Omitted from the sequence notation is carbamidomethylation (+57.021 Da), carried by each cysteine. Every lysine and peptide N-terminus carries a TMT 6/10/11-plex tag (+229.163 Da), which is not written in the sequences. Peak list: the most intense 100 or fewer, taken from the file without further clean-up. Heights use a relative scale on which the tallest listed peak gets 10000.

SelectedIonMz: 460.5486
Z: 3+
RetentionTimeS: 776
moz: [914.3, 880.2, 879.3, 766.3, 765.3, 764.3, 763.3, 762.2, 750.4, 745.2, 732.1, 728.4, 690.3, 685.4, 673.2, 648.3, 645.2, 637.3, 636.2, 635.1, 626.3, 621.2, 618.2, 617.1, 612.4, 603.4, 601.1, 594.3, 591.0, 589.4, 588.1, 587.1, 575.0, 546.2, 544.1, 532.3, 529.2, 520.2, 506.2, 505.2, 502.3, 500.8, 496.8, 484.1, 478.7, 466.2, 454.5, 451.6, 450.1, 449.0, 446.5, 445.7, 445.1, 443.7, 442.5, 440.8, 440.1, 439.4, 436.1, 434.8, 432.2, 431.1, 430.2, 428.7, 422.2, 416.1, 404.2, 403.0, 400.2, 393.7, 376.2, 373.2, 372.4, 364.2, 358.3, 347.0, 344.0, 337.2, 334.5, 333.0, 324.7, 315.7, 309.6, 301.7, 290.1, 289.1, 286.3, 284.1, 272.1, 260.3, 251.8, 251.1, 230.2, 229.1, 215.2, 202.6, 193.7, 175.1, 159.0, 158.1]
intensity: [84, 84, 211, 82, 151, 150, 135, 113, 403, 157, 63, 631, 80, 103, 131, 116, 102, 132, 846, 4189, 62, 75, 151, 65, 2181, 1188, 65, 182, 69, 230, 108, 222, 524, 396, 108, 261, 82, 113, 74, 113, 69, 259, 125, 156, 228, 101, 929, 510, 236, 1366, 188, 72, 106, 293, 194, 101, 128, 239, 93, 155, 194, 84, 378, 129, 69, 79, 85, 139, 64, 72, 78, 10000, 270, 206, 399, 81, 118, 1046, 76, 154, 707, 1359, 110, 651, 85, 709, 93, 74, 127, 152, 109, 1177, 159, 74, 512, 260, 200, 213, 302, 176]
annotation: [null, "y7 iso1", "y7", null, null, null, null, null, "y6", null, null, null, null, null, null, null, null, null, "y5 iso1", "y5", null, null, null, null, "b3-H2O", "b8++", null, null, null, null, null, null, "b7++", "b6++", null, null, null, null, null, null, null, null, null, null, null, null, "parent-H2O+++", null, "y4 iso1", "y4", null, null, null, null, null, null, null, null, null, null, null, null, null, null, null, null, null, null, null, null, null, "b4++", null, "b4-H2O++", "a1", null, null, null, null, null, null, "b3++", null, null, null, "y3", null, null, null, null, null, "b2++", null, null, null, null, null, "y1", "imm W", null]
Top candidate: RDEDWCGGR (prob. 0.99)
Elemental formula: C53[13C]4H87N18[15N]O19S
Calculated monoisotopic mass: 1378.6251 Da
Precursor error: -0.8 ppm
Matched intensity: 66%
Bond coverage: 7 of 8
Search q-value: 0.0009
Observed mass: 1378.624 Da
Stretches of unproven order: R1-D2

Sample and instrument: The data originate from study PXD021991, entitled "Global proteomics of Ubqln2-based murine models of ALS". Species in the dataset: Homo sapiens and Mus musculus. Experimental condition: material: hippocampus; tmt channels: Ubqln2 knockout and wild type littermates mixed; method: TMT10-plex SPS-MS3, Orbitrap Fusion; fraction: 6. The proteins underwent trypsin digestion. The experiment used CID for fragmentation. The fragment scans are low resolution (about ±0.5 m/z).